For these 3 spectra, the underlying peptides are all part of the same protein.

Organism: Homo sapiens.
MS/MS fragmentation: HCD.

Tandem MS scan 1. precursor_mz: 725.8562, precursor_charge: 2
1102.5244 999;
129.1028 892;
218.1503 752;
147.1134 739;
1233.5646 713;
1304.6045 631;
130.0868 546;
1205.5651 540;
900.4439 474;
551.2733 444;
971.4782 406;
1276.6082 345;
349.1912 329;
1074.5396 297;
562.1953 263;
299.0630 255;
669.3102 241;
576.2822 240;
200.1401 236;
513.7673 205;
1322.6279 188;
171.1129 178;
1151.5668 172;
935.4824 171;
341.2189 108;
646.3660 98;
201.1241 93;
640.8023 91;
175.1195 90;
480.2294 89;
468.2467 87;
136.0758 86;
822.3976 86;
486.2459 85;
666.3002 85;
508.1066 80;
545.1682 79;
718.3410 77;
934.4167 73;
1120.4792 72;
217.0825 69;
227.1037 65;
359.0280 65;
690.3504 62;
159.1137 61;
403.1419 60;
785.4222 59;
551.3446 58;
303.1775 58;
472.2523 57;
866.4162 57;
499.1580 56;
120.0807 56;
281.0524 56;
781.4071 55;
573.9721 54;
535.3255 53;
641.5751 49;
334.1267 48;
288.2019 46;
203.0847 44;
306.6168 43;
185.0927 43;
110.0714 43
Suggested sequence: LGESEIRDAMMAK (almost certain)
What each peak is: b10 1102.5244, y1-H2O 129.1028, y2 218.1503, y1 147.1134, b11 1233.5646, b12 1304.6045, y1-NH3 130.0868, a11 1205.5651, b8 900.4439, y5 551.2733, b9 971.4782, a12 1276.6082, y3 349.1912, y12^2 669.3102, y10^2 576.2822, y2-H2O 200.1401, b2 171.1129, y10 1151.5668, y8 935.4824, y2-NH3 201.1241, y11^2 640.8023, y4 480.2294, y8^2 468.2467, y7 822.3976, b9^2 486.2459, y6 666.3002, int ES 217.0825, b7 785.4222, int AMM 334.1267, int AM 203.0847

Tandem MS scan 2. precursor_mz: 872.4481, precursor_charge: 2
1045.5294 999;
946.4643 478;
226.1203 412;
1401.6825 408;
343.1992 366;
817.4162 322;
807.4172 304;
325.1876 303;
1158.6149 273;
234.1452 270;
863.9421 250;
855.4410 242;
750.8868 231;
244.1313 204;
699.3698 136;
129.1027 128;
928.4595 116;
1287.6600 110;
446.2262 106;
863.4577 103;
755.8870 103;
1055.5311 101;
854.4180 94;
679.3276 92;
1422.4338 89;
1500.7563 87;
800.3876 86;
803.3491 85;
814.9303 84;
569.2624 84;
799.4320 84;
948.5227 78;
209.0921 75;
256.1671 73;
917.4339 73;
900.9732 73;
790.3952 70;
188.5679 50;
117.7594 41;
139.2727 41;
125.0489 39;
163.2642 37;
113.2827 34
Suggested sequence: DKVNEIVETNRPDSK (almost certain)
What each peak is: y9 1045.5294, y8 946.4643, b2-H2O 226.1203, y12 1401.6825, b3 343.1992, y7 817.4162, b3-H2O 325.1876, y10 1158.6149, y2 234.1452, p-NH3^2 863.9421, y13^2 750.8868, b2 244.1313, b6 699.3698, y1-H2O 129.1027, y8-H2O 928.4595, y11 1287.6600, y4 446.2262, p-H2O^2 863.4577, b13^2 755.8870, y13 1500.7563, y7-NH3 800.3876, y14^2 814.9303, b5-NH3 569.2624, b14-H2O^2 790.3952

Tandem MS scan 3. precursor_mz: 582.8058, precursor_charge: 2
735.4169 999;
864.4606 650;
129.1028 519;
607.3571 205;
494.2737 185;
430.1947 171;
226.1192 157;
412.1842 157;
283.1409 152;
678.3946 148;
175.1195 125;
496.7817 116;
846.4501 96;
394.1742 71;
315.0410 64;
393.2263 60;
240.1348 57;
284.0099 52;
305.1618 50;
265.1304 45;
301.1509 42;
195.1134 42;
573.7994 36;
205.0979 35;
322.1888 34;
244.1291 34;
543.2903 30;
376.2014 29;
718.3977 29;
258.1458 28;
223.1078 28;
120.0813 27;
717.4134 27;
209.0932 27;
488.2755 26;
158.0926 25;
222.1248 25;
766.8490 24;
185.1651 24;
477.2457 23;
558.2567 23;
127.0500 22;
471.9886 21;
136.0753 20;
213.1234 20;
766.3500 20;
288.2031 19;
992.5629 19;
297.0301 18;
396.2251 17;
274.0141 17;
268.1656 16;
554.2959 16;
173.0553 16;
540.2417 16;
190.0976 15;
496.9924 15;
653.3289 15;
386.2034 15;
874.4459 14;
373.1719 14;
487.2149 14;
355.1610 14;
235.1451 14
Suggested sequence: GDKEGALTAFR (almost certain)
What each peak is: y7 735.4169, y8 864.4606, y5 607.3571, y4 494.2737, b4 430.1947, b4-H2O 412.1842, b3-H2O 283.1409, y6 678.3946, y1 175.1195, y9^2 496.7817, y8-H2O 846.4501, y3 393.2263, int KE-H2O 240.1348, y2-NH3 305.1618, b3 301.1509, p-H2O^2 573.7994, y2 322.1888, int DK 244.1291, y3-NH3 376.2014, y7-NH3 718.3977, int KE 258.1458, imm(F) 120.0813, y7-H2O 717.4134, y1-NH3 158.0926, y4-NH3 477.2457, b6 558.2567, y9 992.5629, y10^2 554.2959, b2 173.0553, b6-H2O 540.2417, b7-H2O 653.3289, int KEGA 386.2034, int DKE 373.1719, b5 487.2149, int DKE-H2O 355.1610

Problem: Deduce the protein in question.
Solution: 26S proteasome non-ATPase regulatory subunit 6 (PSMD6, Q15008).

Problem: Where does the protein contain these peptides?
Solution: LGESEIRDAMMAK (95-107), GDKEGALTAFR (115-125), DKVNEIVETNRPDSK (348-362).

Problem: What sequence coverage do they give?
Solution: Out of 389 residues, 39; that is 10%.